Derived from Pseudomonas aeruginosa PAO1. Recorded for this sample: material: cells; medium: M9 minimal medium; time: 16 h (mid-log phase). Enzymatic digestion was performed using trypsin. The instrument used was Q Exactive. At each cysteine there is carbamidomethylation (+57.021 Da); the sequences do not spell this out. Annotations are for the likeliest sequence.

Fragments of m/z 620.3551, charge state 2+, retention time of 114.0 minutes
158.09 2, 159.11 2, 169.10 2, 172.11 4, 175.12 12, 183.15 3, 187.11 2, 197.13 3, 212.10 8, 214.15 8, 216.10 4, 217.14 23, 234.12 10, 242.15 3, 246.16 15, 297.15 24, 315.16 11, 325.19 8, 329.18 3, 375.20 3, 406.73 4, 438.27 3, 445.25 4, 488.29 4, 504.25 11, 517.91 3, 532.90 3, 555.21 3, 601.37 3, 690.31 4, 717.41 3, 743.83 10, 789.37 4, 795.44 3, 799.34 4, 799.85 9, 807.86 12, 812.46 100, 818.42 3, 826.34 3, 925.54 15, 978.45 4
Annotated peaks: 812.46 (y7) | 297.15 (b3-H2O) | 925.54 (y8) | 246.16 (y2) | 175.12 (y1) | 315.16 (b3) | 212.10 (int PN) | 325.19 (int LPN) | 214.15 (int QL-CO) | 406.73 (y7++) | 488.29 (y4) | 216.10 (int SQ) | 795.44 (y7-NH3) | 601.37 (y5) | 329.18 (int SQL) | 375.20 (y3) | 242.15 (int QL) | 438.27 (int LPNI) | 187.11 (b2) | 158.09 (y1-NH3) | 159.11 (a2) | 169.10 (b2-H2O)
Call: VSQLPNIIEAR, 0.99
Modifications: none
Calculated mass: 1238.6983 Da
Precursor mass error: -2.1 ppm
Matched intensity: 66%
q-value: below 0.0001
Precursor neutral mass: 1238.696 Da
Order taken from the database: V1-S2, P5-N6